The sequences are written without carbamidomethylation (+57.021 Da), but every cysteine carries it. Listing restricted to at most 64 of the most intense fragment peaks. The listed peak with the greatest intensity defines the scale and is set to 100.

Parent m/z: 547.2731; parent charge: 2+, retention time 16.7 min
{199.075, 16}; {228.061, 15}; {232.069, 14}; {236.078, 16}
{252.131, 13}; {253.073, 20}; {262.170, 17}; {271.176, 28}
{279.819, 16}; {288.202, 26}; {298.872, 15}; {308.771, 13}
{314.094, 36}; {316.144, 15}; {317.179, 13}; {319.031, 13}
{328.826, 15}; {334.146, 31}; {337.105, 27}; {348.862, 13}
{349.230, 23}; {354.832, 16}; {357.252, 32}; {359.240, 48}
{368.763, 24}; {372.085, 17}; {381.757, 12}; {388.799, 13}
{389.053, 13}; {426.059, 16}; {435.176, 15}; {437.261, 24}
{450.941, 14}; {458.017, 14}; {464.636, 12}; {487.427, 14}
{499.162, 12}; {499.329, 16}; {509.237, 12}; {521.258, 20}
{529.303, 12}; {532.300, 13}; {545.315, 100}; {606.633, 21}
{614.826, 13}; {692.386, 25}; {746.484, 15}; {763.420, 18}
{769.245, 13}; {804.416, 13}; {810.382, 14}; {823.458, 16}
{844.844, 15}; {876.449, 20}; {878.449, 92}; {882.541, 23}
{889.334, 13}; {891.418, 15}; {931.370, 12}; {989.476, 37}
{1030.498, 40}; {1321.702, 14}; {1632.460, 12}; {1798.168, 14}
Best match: NTDAFWALR, 99%
PTMs: none; Precursor mass error: -3.3 ppm; Matched intensity: 28%; Cleavages seen: 6 of 8; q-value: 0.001; Protein: Thioredoxin domain-containing protein (VNG_2282C, Q9HN25); Residues: 167-175; Protein's organism: Halobacterium salinarum; Order taken from the database: N1-T2, L8-R9
What each peak is: y4 at 545.315, y7 at 878.449, y3 at 359.240, b3-NH3 at 314.094, y2-NH3 at 271.176, y2 at 288.202, y5 at 692.386, y6 at 763.420

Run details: Sampled organism(s): Halobacterium salinarum NRC-1. Recorded for this sample: strain: NRC-1; material: cell envelope extract; extract: cell envelope proteins, tryptic digest. Digestion enzyme: trypsin. These spectra were measured on maXis.